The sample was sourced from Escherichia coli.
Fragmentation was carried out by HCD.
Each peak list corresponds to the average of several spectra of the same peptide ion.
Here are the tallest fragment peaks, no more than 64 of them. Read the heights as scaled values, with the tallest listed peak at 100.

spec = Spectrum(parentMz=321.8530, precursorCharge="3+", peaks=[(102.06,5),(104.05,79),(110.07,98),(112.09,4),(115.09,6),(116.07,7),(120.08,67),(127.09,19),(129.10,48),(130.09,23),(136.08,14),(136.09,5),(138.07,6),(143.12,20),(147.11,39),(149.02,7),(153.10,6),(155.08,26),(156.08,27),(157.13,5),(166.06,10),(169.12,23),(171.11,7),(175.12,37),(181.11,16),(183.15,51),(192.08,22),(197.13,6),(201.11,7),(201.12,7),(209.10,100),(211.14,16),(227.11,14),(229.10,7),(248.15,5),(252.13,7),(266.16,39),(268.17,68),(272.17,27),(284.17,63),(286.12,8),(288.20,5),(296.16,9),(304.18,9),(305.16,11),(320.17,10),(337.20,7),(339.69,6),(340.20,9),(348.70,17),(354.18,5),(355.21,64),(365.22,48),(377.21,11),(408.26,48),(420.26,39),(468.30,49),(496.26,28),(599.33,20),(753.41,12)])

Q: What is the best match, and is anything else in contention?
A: PLGPMLAHK, probability 99%

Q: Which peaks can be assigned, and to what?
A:
147.11  y1
284.17  y2
355.21  y3
468.30  y4
599.33  y5
348.70  y6++
753.41  y7
377.21  y7++
211.14  b2
268.17  b3
365.22  b4
496.26  b5
129.10  y1-H2O
130.09  y1-NH3
266.16  y2-H2O
337.20  y3-H2O
183.15  a2
127.09  internal GP-CO
143.12  internal LG-CO
155.08  internal GP
171.11  internal LG
181.11  internal AH-CO
201.11  internal PM-CO
209.10  internal AH
229.10  internal PM
286.12  internal GPM
104.05  M immonium
110.07  H immonium

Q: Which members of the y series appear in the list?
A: y1, y2, y3, y4, y5, y6 and y7.